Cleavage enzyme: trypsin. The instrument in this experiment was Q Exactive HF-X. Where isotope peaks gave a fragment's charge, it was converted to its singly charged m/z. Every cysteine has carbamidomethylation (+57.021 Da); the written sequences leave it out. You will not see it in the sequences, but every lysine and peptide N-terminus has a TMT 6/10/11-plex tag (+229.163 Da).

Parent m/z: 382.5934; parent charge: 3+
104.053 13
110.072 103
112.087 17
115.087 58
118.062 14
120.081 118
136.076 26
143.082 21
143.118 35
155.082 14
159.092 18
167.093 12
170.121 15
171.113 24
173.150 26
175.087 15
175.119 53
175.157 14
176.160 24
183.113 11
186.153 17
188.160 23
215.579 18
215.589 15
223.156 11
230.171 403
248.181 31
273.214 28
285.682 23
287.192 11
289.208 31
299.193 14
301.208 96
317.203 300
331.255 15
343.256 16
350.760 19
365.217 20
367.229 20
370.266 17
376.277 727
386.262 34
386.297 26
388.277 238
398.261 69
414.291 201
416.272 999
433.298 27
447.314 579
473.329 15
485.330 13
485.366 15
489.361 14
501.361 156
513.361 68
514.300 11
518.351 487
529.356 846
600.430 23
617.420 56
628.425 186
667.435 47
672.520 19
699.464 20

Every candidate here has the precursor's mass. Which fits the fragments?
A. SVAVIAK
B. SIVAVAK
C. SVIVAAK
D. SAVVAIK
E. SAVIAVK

The peptide is SVIVAAK (C).

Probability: 0.98
Peak annotations:
376.277,y1
447.314,y2
518.351,y3
617.420,y4
317.203,b1
416.272,b2
529.356,b3
628.425,b4
699.464,b5
398.261,b2-H2O
289.208,a1
388.277,a2
501.361,a3
600.430,a4
115.087,internal AA-CO
143.082,internal AA
143.118,internal VA-CO
171.113,internal VA
230.171,whole tag